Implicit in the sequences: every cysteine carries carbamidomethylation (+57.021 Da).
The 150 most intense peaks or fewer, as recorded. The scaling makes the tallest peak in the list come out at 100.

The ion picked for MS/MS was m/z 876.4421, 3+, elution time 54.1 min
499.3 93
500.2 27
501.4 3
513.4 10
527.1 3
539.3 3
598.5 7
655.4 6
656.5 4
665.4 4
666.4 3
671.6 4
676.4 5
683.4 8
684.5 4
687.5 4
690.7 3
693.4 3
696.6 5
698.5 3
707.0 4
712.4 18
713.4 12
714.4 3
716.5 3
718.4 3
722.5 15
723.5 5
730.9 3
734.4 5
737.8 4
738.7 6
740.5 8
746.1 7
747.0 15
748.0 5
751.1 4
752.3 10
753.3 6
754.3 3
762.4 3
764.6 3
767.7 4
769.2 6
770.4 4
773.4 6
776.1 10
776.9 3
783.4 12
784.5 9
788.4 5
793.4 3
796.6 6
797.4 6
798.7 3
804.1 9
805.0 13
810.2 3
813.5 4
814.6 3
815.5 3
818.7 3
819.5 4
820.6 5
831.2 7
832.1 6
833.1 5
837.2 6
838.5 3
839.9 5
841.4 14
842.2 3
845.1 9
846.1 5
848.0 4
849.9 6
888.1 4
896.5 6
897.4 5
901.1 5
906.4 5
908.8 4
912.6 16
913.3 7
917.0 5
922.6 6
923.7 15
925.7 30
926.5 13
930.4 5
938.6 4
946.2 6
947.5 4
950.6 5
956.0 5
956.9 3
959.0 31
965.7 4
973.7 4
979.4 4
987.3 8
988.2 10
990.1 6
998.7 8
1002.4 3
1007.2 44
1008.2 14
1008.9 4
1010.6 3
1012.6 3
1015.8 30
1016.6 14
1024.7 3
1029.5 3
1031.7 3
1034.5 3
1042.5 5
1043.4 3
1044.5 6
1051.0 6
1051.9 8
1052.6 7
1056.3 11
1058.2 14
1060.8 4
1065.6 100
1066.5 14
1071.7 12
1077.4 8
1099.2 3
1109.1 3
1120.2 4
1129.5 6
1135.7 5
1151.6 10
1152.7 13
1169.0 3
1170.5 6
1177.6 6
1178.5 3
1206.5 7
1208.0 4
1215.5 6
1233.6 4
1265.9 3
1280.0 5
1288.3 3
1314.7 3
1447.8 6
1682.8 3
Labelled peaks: 499.3 [y4], 598.5 [y5 +V], 712.4 [y7 +GG], 783.4 [y8 +A], 1058.2 [y25++], 513.4 [b8], 683.4 [b10 +GI], 740.5 [b11 +G], 797.4 [b12 +G], 896.5 [b13 +V], 1052.6 [b15 +GV], 1151.6 [b16 +V], 776.1 [b23++], 841.4 [b24++ +M], 1015.8 [b28++], 500.2 [y4 isotope], 684.5 [b10 isotope]
Candidate: AGAGGGAAGIGGVGVVGGGGGGGMYAGGVPINR - probable, 90%
PTMs: none | Chemical formula: C110H179N37O36S | Calculated monoisotopic mass: 2626.3034 Da | Share of listed intensity explained: 23% | Cleavages seen: 13 of 32 | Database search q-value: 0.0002 | Source protein: Peptidyl-prolyl cis-trans isomerase (TCDM_02310, V5DMY6) | Protein positions: 213-245 | Protein's organism: Trypanosoma cruzi | Measured neutral mass: 2626.304 Da

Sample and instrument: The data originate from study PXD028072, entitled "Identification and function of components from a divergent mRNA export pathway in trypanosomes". The origin of the sample is Trypanosoma cruzi Dm28c. The study looks for protein interactors of the mRNA export factors TcSub2 and TceIF4AIII in Trypanosoma cruzi, to find new parts of the trypanosome mRNA maturation and export machinery. Each bait purification is paired with a wild-type control purification. Sample conditions: strain: Dm28c; genotype: wild type. Digestion protease: trypsin. Acquisition was done on LTQ Orbitrap XL ETD. MS2 resolution: low (0.5 m/z tolerance).